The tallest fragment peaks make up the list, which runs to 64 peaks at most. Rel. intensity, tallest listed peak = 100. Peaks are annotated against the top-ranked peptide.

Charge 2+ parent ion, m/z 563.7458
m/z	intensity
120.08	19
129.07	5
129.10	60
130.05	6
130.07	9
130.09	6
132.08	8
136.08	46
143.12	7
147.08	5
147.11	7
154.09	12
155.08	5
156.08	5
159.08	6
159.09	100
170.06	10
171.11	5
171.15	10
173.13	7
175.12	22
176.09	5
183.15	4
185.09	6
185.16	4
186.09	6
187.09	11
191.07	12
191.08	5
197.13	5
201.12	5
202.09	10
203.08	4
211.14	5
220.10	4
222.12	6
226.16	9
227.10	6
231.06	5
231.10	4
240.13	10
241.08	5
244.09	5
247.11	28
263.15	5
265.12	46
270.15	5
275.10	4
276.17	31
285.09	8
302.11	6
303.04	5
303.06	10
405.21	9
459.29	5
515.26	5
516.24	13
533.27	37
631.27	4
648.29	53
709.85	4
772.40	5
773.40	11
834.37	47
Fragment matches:
Imm-Y 136.08
Imm-W 159.09
y1 175.12
int. ET 231.10
int. DQ 244.09
a2 265.12
b2-H2O 275.10
y2 276.17
int. WD 302.11
y3 405.21
y4-H2O 515.26
y4-NH3 516.24
y4 533.27
y5-NH3 631.27
y5 648.29
y6 834.37
Proposed sequence: EYWDQETR
Confidence: almost certain
Modifications: none
Elemental formula: C49H67N13O18
Theoretical neutral mass: 1125.4727 Da
Cleavages seen: 6 of 7
Protein: HLA class I histocompatibility antigen, A alpha chain (HLA-A, P04439)
Residues: 82-89
Protein's organism: Homo sapiens
Observed mass: 1125.477 Da
Termini: one end was not made by the enzyme

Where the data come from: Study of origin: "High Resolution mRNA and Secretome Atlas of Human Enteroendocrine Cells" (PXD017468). The origin of the sample is Homo sapiens. Sample details: material: organoid conditioned medium; treatment: forskolin; dose: 10 µM; time: 24 h secretion after 5 days differentiation; extract: 10 kDa filtrate, endogenous peptides. Digestion enzyme: trypsin. Measured on Q Exactive HF (HCD).